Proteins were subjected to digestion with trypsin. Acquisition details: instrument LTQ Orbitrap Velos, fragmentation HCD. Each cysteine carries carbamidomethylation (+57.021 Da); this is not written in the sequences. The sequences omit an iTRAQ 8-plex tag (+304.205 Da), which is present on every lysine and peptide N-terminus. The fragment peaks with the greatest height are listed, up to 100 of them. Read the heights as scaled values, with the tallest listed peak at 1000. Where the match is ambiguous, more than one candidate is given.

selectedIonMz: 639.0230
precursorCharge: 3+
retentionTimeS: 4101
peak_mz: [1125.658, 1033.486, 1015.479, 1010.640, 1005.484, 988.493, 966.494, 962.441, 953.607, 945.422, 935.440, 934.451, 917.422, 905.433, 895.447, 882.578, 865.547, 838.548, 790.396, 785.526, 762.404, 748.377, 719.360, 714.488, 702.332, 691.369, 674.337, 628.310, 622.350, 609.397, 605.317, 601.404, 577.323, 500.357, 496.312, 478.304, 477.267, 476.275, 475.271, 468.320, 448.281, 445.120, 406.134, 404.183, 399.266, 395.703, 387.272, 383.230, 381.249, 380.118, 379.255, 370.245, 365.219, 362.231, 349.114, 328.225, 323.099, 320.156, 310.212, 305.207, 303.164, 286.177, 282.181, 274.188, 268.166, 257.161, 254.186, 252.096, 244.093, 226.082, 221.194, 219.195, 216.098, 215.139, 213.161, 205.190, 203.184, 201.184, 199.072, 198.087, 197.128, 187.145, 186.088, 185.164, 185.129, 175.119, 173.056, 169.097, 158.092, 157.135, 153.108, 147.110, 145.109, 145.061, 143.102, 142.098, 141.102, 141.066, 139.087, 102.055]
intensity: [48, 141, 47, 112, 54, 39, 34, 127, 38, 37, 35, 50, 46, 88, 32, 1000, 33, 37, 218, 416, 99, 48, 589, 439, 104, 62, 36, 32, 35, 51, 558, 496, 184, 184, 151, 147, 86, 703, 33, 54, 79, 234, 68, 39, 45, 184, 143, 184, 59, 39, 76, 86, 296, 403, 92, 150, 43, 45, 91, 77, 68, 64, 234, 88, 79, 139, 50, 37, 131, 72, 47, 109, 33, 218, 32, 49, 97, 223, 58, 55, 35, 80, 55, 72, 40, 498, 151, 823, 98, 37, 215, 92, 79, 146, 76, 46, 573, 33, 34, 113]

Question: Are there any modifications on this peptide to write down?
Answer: Yes: deamidation on N6.

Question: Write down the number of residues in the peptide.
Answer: The peptide is 16 residues long.

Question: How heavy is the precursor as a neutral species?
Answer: 1914.047 Da, from (m/z − 1.00728) × 3.

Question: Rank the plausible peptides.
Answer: GNENAN[+0.9840]GAPAITLLVR
Assignment confidence: confident, 99%

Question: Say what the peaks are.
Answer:
m/z 102.055: immonium E
m/z 141.102: int(AP-CO)
m/z 145.061: int(N[+0.9840]G-CO)
m/z 157.135: int(AI-CO)
m/z 158.092: y1-NH3
m/z 169.097: int(AP)
m/z 173.056: int(N[+0.9840]G)
m/z 175.119: y1
m/z 185.129: int(AI)
m/z 185.164: int(LV-CO)
m/z 186.088: int(NA)
m/z 187.145: int(IT-CO)
m/z 197.128: int(IT-H2O)
m/z 213.161: int(LV)
m/z 215.139: int(IT)
m/z 216.098: int(NE-CO)
m/z 226.082: int(NE-H2O)
m/z 244.093: int(NE)
m/z 257.161: y2-NH3
m/z 268.166: int(AIT-H2O)
m/z 274.188: y2
m/z 282.181: int(PAI)
m/z 286.177: int(AIT)
m/z 305.207: tag ion
m/z 310.212: int(ITL-H2O)
m/z 328.225: int(ITL)
m/z 362.231: b1
m/z 370.245: y3-NH3
m/z 383.230: int(PAIT)
m/z 387.272: y3
m/z 399.266: int(AITL)
m/z 448.281: a2
m/z 476.275: b2
m/z 496.312: int(PAITL)
m/z 500.357: y4
m/z 577.323: a3
m/z 601.404: y5
m/z 605.317: b3
m/z 609.397: int(PAITLL)
m/z 691.369: a4
m/z 702.332: b4-NH3
m/z 714.488: y6
m/z 719.360: b4
m/z 762.404: a5
m/z 785.526: y7
m/z 790.396: b5
m/z 865.547: y8-NH3
m/z 882.578: y8
m/z 905.433: b6
m/z 934.451: a7
m/z 935.440: a7 M+1
m/z 945.422: b7-NH3
m/z 953.607: y9
m/z 962.441: b7
m/z 1005.484: a8
m/z 1010.640: y10
m/z 1015.479: b8-H2O
m/z 1033.486: b8
m/z 1125.658: y11

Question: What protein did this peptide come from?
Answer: FACT complex subunit (Supt16h, D4A4J0, Rattus norvegicus), residues 93 to 108.

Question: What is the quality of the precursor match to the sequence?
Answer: Expected m/z 639.0232; deviation -0.3 ppm.

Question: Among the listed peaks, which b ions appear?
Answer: b1, b2, b3, b4, b5, b6, b7 and b8.